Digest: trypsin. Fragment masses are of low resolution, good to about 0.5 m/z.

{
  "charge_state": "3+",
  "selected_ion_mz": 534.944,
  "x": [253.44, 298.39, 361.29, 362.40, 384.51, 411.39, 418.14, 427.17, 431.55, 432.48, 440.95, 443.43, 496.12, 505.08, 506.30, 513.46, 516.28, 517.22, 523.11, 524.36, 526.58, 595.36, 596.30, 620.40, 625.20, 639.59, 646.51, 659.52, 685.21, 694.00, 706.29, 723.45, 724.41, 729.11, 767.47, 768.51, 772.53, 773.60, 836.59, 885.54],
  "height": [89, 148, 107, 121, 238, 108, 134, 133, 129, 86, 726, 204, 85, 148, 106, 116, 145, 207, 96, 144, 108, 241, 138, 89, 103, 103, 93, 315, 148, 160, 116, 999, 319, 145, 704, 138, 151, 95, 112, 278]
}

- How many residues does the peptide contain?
  14 amino acid residues.

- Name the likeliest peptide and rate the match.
  1. YASAINFIQAYDVK, probability 99%

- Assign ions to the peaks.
  361.29 [y3], 524.36 [y4], 595.36 [y5], 298.39 [y5^2], 723.45 [y6], 362.40 [y6^2], 836.59 [y7], 685.21 [y12^2], 620.40 [b6], 767.47 [b7], 384.51 [b7^2], 440.95 [b8^2], 505.08 [b9^2], 729.11 [b13^2], 724.41 [y6+i], 768.51 [b7+i]

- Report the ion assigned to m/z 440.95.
  The signal at m/z 440.95 corresponds to b8^2, namely the first 8 residues (YASAINFI), charge 2+.

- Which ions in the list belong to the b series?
  b6, b7, b8, b9 and b13.